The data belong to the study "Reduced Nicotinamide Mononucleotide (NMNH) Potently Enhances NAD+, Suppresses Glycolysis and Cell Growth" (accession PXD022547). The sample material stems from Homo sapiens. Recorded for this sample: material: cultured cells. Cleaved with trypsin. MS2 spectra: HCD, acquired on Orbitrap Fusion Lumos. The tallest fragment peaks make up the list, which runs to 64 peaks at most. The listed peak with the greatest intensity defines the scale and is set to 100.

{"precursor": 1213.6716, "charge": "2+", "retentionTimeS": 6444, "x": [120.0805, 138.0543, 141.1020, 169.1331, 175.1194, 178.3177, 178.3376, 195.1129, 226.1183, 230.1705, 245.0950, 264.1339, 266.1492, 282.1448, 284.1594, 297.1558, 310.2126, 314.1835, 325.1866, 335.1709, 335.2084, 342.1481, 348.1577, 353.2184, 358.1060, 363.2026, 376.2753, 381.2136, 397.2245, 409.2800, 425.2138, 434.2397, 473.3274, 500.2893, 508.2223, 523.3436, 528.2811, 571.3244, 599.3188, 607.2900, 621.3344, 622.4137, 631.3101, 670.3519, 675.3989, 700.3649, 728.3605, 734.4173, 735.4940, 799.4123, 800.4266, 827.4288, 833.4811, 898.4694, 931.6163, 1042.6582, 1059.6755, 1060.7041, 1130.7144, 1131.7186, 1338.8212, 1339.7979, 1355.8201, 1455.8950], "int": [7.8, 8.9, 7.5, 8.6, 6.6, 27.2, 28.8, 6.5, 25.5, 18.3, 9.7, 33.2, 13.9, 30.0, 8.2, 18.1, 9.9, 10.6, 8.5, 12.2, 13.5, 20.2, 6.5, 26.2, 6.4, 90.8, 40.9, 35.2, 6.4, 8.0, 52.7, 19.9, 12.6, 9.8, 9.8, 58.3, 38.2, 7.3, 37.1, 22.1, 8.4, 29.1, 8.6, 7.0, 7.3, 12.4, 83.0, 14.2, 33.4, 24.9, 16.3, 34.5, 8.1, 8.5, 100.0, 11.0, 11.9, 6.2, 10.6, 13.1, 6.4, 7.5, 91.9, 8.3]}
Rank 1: (ac)-MAPPSVFAEVPQAQPVLVFK(tmt) (prob. 99%)
Precursor error: +0.2 ppm | Backbone bonds with an ion: 10 of 19 | Protein: Aspartate aminotransferase, cytoplasmic (GOT1, P17174) | Location: 1-20 | Organism: Homo sapiens
Assignments: y1 at 376.2753 | y2 at 523.3436 | y3 at 622.4137 | y4 at 735.4940 | y6 at 931.6163 | y7 at 1059.6755 | y8 at 1130.7144 | y10 at 1355.8201 | b2 at 245.0950 | b3 at 342.1481 | y7-17 at 1042.6582 | b5-18 at 508.2223 | b6-18 at 607.2900 | int. PPS-18 at 264.1339 | int. APP at 266.1492 | int. PPS at 282.1448 | int. PSV at 284.1594 | int. PQA at 297.1558 | int. PVL at 310.2126 | int. VPQ at 325.1866 | int. FAE at 348.1577 | int. PPSV at 381.2136 | int. PVLV at 409.2800 | int. PQAQ at 425.2138 | int. PPSVF at 528.2811 | int. PPSVFA at 599.3188 | int. PQAQPV at 621.3344 | int. PSVFAE at 631.3101 | F immonium at 120.0805 | intact tag at 230.1705 | y8 13C at 1131.7186